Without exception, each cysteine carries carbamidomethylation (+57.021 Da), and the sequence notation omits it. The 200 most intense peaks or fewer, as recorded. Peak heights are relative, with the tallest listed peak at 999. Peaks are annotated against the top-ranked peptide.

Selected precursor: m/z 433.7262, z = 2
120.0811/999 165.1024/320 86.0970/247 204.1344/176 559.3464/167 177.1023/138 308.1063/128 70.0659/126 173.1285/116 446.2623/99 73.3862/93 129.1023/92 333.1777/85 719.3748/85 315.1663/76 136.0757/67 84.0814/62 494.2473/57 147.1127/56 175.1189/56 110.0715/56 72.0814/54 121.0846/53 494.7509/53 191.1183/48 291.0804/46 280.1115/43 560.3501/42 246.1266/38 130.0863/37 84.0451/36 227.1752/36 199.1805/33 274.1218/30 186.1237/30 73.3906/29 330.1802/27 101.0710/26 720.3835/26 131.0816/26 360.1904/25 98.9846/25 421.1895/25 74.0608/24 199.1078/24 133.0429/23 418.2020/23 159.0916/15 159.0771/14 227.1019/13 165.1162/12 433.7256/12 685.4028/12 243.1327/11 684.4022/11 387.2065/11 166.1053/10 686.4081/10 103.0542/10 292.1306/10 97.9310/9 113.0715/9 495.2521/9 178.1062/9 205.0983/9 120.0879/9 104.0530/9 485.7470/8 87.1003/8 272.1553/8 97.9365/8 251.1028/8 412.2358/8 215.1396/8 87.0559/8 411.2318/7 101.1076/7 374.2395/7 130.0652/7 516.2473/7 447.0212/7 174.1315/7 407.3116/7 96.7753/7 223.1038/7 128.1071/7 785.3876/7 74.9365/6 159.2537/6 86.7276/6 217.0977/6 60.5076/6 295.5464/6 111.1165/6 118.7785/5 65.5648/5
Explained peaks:
- y1 +K, 147.11
- y2 +G, 204.13
- y3 +E, 333.18
- y4 +L, 446.26
- y5 +L, 559.35
- y6 +C, 719.37
- y6++, 360.19
- b2 +FC, 308.11
- b3 +L, 421.19
- y1-H2O, 129.10
- y1-NH3, 130.09
- y2-H2O, 186.12
- y3-H2O, 315.17
- a2, 280.11
- precursor++, 433.73
- int LL-CO, 199.18
- int LE-CO, 215.14
- int LL, 227.18
- int LE, 243.13
- int CL-CO, 246.13
- int CL, 274.12
- int CLL, 387.21
- int CLLE, 516.25
- immonium E-H2O, 84.05
- immonium K-NH3, 84.08
- immonium L/I, 86.10
- immonium K, 101.11
- immonium F, 120.08
- immonium C(cam), 133.04
- immonium L/I isotope, 87.10
- immonium F isotope, 121.08
- y5 isotope, 560.35
- y6 isotope, 720.38
Candidate: FCLLEGK (confidence 0.99)
PTMs: only the fixed ones; Elemental formula: C39H63N9O11S; Theoretical neutral mass: 865.4368 Da; Precursor mass error: +1.2 ppm; Share of listed intensity explained: 61%; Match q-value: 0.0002; Protein: Glutathione S-transferase omega (NEMVEDRAFT_v1g210927, A7SEA2); Protein positions: 218-224; Neutral mass: 865.438 Da; Residues whose order the peaks leave open: none

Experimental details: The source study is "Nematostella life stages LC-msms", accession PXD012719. Source organism: Nematostella vectensis. Proteolysis was carried out with trypsin. The measurements used Q Exactive as the mass spectrometer and HCD for fragmentation.